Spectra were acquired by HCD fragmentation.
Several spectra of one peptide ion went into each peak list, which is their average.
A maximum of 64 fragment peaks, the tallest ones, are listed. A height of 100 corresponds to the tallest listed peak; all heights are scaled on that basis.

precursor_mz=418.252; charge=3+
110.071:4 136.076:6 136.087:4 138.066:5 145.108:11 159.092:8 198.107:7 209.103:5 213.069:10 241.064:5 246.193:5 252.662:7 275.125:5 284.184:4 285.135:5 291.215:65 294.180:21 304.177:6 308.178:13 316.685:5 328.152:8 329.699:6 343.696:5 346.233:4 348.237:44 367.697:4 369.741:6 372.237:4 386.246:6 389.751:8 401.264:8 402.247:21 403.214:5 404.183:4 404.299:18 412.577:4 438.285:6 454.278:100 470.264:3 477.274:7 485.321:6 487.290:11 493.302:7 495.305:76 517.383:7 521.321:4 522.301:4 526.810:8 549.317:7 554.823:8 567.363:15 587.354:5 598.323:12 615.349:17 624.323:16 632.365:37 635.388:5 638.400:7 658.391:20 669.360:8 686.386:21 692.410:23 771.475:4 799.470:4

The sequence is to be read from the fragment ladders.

The precursor is at m/z 418.252, its charge is 3+, and its neutral mass is 1251.734 Da.

The y ladder begins at 19.018 (water plus a proton) and is read from the C-terminus:
y1 291.215: +272.197 = K(+144.10)
y2 454.278: +163.063 = Y
y3 567.363: +113.085 = L/I
y4 638.400: +71.037 = A
Step from the last y ion to MH+: 614.34 = a gap (residues unknown)

Here is the b series, read from the N-terminus and starting from a proton (1.007):
b2 487.290: +486.283 = a mass that would fit R + W, after taking off the terminal +144.10
b3 615.349: +128.059 = Q
b4 686.386: +71.037 = A
b5 799.470: +113.084 = L/I
Final b -> MH+ less water: 435.26 = a mass that would fit K(+144.10) + Y

From these steps alone: <486.283>QALYK[+144.1021]. Any L could be I.

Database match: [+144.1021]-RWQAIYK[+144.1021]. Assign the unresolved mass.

Gap 486.283 -> [+144.1021]-RW (486.282)
Whole peptide: calculated 1251.733 Da, measured 1251.734.

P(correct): 99%
Fragment matches: 136.08 = imm Y, 145.11 = cleaved tag, 159.09 = imm W, 284.18 = y3^2+, 291.22 = y1, 308.18 = b3^2+, 343.70 = b4^2+, 412.58 = precursor-17^3+, 454.28 = y2, 470.26 = b2-17, 487.29 = b2, 567.36 = y3, 587.35 = a3, 598.32 = b3-17, 615.35 = b3, 638.40 = y4, 658.39 = a4, 669.36 = b4-17, 686.39 = b4, 771.48 = a5, 799.47 = b5